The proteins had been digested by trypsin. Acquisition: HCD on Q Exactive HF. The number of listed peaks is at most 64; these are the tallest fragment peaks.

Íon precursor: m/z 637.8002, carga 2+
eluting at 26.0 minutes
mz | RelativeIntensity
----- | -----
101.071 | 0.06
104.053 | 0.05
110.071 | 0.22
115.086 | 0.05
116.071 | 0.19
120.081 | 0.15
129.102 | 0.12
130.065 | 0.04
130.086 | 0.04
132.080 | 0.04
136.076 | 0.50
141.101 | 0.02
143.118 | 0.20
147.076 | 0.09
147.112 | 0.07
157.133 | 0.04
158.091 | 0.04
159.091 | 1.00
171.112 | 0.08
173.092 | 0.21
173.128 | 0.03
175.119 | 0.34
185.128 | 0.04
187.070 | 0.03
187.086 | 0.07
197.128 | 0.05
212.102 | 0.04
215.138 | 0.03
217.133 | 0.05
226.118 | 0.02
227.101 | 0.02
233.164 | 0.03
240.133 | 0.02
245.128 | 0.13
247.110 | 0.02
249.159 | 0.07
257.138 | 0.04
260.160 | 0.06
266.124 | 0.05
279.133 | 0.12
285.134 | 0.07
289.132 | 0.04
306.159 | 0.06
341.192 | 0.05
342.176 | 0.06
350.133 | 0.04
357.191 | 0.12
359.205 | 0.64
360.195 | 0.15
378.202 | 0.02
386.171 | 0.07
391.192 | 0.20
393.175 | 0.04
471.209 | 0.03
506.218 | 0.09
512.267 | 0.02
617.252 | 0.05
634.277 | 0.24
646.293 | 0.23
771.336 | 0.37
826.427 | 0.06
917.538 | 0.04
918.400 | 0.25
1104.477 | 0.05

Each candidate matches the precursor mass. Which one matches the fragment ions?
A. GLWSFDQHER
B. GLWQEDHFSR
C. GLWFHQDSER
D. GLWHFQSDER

Best fit: C
In terms of matched b and y ions, the counts are 5 for A, 5 for B, 10 for C and 7 for D.

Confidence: very high
Explained peaks:
159.091  immonium W
771.336  y6
175.119  y1
918.400  y7
634.277  y5
110.071  immonium H
143.118  a2
391.192  y3
120.081  immonium F
357.191  b3
506.218  y4
171.112  b2
386.171  y6++
285.134  int(FH)
101.071  immonium Q
1104.477  y8
617.252  y5-NH3
266.124  int(HQ)
158.091  y1-NH3
257.138  int(FH-CO)
471.209  int(WFH)